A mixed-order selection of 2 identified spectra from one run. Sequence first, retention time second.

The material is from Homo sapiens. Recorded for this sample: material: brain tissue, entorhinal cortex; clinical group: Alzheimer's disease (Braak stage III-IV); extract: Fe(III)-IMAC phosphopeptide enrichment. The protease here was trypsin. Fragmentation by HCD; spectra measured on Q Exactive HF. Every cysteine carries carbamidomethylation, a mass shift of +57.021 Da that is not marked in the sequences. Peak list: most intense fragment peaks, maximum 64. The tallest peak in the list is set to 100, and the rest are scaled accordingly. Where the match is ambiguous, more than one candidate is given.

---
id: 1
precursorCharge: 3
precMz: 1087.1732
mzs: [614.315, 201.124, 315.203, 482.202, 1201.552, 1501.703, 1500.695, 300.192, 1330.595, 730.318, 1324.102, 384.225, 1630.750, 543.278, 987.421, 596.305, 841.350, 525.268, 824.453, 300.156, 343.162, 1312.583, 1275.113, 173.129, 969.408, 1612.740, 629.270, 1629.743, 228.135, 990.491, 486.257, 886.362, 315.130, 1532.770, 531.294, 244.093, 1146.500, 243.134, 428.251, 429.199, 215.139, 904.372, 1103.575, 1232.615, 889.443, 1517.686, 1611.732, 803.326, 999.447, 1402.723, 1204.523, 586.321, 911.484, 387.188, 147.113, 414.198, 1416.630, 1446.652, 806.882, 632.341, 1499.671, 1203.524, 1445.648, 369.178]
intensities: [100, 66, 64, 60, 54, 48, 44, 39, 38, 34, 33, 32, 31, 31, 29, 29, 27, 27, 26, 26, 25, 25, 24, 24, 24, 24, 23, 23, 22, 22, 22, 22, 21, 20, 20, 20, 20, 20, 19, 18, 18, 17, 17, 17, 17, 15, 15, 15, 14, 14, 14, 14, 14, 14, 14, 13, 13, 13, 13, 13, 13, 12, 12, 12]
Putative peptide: SLVQDAPLSDCTETIEGLELTEQTFS(+79.97)PAK, probability 0.99
Ion assignments:
- y1, 147.11
- a2, 173.13
- b2, 201.12
- TI internal, 215.14
- VQ internal, 228.14
- IE internal, 243.13
- QD internal, 244.09
- IEG internal, 300.16
- b3, 300.19
- QDA internal, 315.13
- y3, 315.20
- VQD internal, 343.16
- y4-H3PO4, 384.23
- VQDA internal, 414.20
- b4, 428.25
- EGLE internal, 429.20
- y4, 482.20
- b5-H2O, 525.27
- y5-H3PO4, 531.29
- b5, 543.28
- a6, 586.32
- b6-H2O, 596.31
- b6, 614.32
- y5, 629.27
- y6-H3PO4, 632.34
- y6, 730.32
- b8, 824.45
- y7-NH3, 841.35
- y8-H3PO4, 889.44
- b9, 911.48
- y8-H2O, 969.41
- y8, 987.42
- y9-H3PO4, 990.49
- y10-H3PO4, 1103.58
- y10, 1201.55
- y11-H3PO4, 1232.62
- y11-H2O, 1312.58
- y11, 1330.60
- y13-H3PO4, 1402.72
- b13, 1416.63
- b14-H2O, 1499.67
- y13, 1500.70
- y13 isotope, 1501.70
- b14, 1517.69
- y14-H2O, 1611.73
- y14-H2O isotope, 1612.74
- y14, 1629.74
- y14 isotope, 1630.75
Recorded at 137.1 min

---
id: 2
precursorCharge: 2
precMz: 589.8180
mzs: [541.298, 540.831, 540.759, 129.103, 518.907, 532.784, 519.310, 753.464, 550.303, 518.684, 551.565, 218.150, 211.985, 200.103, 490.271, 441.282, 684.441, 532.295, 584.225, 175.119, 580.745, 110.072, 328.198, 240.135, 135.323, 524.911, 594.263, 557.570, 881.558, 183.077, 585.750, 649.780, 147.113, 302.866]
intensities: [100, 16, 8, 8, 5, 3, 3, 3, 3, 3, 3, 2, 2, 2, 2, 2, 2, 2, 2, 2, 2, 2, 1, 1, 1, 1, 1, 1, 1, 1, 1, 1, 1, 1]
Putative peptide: AQKS(+79.97)PQKIAK, probability 0.99
Ion assignments:
- y1-H2O, 129.10
- y1, 147.11
- b2-NH3, 183.08
- b2, 200.10
- y2, 218.15
- b3, 328.20
- y8-H3PO4++, 441.28
- y8++, 490.27
- precursor-H3PO4++, 540.83
- y6, 684.44
- y7-H3PO4, 753.46
- y8-H3PO4, 881.56
Recorded at 13.9 min